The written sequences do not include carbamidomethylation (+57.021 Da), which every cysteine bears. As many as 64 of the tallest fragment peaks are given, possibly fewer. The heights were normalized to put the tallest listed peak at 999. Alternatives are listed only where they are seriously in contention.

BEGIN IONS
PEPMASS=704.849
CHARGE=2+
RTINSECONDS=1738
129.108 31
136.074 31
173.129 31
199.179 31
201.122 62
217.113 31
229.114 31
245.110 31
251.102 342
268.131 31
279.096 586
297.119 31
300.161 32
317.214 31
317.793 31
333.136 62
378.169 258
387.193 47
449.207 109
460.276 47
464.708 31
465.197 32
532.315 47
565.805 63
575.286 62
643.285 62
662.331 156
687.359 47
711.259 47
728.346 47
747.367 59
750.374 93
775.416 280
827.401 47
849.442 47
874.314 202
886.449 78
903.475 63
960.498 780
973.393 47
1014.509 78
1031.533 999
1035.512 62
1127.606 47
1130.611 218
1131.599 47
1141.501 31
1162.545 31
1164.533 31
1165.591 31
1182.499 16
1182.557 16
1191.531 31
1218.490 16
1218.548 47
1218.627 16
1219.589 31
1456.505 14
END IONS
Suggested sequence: DYVAGQISDLAEK
Estimated probability: 99%
PTMs: none
Monoisotopic mass: 1407.6882 Da
Matched intensity: 71%
Backbone bonds with an ion: 7 of 12
Observed mass: 1407.683 Da
Marked peaks: immonium Y (136.074), int(IS-CO) (173.129), int(IS) (201.122), a(2) (251.102), b(2) (279.096), b(3) (378.169), b(4) (449.207), y(4) (460.276), y(11)^2 (565.805), y(6) (662.331), b(7) (747.367), y(7) (775.416), y(8)-NH3 (886.449), y(8) (903.475), y(9) (960.498), y(10)-NH3 (1014.509), y(10) (1031.533), y(11) (1130.611)

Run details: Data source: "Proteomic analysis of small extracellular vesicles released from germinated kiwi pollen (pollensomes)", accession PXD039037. Source species: Actinidia chinensis. Extracellular vesicles (pollensomes) were isolated from the medium of kiwi pollen germinated in vitro and profiled by proteomics. The aim was to characterise the vesicle proteome and its markers such as ALIX homolog. For digestion, trypsin was used. Acquisition was done on TripleTOF 6600.